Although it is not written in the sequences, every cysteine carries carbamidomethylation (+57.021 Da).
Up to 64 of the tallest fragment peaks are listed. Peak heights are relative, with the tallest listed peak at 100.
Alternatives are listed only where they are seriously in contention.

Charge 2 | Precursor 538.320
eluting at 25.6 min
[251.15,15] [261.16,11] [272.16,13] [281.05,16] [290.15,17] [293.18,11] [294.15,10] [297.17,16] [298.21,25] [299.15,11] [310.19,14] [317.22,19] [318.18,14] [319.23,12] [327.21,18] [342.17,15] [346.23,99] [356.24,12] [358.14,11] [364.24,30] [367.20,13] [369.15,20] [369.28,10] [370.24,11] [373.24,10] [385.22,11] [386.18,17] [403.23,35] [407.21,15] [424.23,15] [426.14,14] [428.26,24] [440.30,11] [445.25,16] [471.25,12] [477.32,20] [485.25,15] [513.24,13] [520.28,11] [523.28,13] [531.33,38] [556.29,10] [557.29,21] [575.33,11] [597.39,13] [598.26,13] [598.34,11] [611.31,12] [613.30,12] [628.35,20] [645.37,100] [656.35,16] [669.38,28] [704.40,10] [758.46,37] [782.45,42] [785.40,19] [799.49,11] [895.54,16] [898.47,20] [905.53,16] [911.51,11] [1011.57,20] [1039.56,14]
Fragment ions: 290.15 [y2 +DR] | 403.23 [y3 +L] | 531.33 [y4 +K] | 645.37 [y5 +N] | 758.46 [y6 +I] | 905.53 [y7 +F] | 318.18 [b3 +VAF] | 385.22 [y3-H2O] | 628.35 [y5-NH3]
First choice: VAFINKLDR
Reliability: 99%
PTMs: none; Elemental formula: C49H82N14O13; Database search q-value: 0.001; Protein match: Elongation factor G, mitochondrial (LOC123413408, F2DG12); Organism: Hordeum vulgare; Precursor neutral mass: 1074.625 Da

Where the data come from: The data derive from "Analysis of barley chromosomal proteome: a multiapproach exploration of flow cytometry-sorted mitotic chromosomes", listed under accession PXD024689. The sample material stems from Hordeum vulgare. The study characterises the proteome of barley mitotic metaphase chromosomes purified by flow cytometric sorting, testing several nuclease-assisted protein extraction and peptide fractionation protocols. Enrichment of chromosomal proteins was assessed against the original root-tip homogenate and the chromosome-depleted fraction. Enzymatic digestion was performed using trypsin. Acquisition instrument: maXis.